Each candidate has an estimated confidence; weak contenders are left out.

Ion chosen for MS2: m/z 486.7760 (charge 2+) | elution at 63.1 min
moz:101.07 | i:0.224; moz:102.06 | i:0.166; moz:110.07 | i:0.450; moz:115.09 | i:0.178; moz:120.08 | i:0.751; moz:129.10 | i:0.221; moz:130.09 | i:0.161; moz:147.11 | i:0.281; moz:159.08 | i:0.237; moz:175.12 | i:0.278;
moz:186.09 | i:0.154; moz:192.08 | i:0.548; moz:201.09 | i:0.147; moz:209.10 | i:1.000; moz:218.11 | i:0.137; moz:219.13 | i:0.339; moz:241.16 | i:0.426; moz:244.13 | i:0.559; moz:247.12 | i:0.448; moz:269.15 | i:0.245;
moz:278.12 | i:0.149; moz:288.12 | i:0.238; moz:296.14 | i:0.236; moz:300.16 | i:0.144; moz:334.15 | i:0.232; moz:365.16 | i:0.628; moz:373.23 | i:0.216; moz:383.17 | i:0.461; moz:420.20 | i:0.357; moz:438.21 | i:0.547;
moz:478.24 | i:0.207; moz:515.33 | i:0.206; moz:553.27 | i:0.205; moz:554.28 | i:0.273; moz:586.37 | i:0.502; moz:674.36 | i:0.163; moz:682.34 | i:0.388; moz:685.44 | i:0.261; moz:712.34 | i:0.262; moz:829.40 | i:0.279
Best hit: TGEVAVLQR
Conf.: 90%
PTMs: none
Theoretical neutral mass: 971.5400 Da
Precursor mass error: -2.6 ppm
Matched intensity: 16%
Cleavages seen: 5 of 8
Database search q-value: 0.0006
Protein: ADP-ribose glycohydrolase OARD1 (OARD1, A0A8V1ACI6)
Location: 104-112
Measured neutral mass: 971.537 Da
Peak annotations: imm. Q 101.07 | imm. E 102.06 | b2 159.08 | y1 175.12 | b3 288.12 | y4 515.33 | y5 586.37 | y6 685.44

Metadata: Sample conditions: organism: Gallus gallus; fraction: high-pH fraction 7. The protease here was trypsin. The fragmentation method was HCD, and the measurements were made on Q Exactive.